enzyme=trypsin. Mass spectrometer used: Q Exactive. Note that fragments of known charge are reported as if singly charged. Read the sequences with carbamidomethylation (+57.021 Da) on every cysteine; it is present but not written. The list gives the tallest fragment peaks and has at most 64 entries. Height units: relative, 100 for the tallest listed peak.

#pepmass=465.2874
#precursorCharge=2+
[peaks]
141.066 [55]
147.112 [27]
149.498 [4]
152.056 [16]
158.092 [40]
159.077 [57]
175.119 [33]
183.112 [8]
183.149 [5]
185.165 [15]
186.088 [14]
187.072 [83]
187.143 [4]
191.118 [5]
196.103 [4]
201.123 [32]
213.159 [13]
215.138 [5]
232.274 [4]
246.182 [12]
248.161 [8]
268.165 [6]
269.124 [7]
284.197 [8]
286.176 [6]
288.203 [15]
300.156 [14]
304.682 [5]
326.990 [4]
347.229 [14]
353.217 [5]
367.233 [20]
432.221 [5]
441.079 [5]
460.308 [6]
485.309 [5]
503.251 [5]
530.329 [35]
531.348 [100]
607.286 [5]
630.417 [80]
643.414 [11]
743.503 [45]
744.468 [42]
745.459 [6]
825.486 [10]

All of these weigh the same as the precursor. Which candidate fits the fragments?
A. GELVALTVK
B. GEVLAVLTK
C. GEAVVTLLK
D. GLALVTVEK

The answer is A, GELVALTVK. Matched ions (b and y): 9 for A, 6 for B, 3 for C and 1 for D.

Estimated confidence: 0.99
Peaks accounted for:
147.11,y1
159.08,a2
183.11,int. TV-H2O
185.17,int. LV-CO
187.07,b2
187.14,int. LT-CO
201.12,int. TV
213.16,int. LV
215.14,int. LT
246.18,y2
268.17,int. ALT-H2O
284.20,int. LVA
286.18,int. ALT
300.16,b3
347.23,y3
460.31,y4
531.35,y5
630.42,y6
743.50,y7